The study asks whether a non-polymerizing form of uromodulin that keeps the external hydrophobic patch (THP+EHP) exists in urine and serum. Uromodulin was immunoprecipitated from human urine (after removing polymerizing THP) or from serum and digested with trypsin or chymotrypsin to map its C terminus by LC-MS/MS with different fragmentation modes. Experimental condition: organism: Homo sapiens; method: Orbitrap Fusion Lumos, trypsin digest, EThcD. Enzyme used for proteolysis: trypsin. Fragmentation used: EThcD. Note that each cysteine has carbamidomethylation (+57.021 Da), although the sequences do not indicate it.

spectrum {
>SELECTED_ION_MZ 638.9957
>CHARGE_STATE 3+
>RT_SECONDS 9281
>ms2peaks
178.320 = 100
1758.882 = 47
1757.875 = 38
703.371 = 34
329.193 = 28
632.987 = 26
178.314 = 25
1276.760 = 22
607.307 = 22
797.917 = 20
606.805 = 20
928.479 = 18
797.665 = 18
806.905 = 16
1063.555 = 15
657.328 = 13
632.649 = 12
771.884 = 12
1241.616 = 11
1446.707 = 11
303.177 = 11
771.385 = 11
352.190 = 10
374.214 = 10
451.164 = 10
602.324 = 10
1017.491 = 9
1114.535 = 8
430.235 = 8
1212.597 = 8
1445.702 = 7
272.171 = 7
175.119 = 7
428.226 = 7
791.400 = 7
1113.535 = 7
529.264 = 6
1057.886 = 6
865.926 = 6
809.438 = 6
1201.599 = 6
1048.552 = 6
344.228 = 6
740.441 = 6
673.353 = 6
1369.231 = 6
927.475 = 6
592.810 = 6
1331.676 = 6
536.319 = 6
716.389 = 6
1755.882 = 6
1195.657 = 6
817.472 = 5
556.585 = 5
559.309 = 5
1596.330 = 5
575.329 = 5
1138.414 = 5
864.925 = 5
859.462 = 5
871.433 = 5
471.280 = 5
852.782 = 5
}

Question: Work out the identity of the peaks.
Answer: y1 +R at 175.12; y2 +Q at 303.18; y3 +A at 374.21; y5 +DL at 602.32; y6 +T at 703.37; y6++ at 352.19; y8 +GV at 859.46; y8++ at 430.24; z4 at 471.28; b7 at 927.48; b9 +EG at 1113.54; b10 +V at 1212.60; c3 +LVN at 344.23; c5 +WW at 716.39; c12 at 1445.70; c15 +LAQ at 1757.88; z11+H at 1201.60; precursor-H2O+++ at 632.99; b9 M+1 at 1114.54; c12 M+1 at 1446.71; c15 M+1 at 1758.88

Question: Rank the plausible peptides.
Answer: LVNWWDLEGVTDLAQR
Match confidence: 0.99

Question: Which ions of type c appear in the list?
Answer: c3, c5, c12 and c15.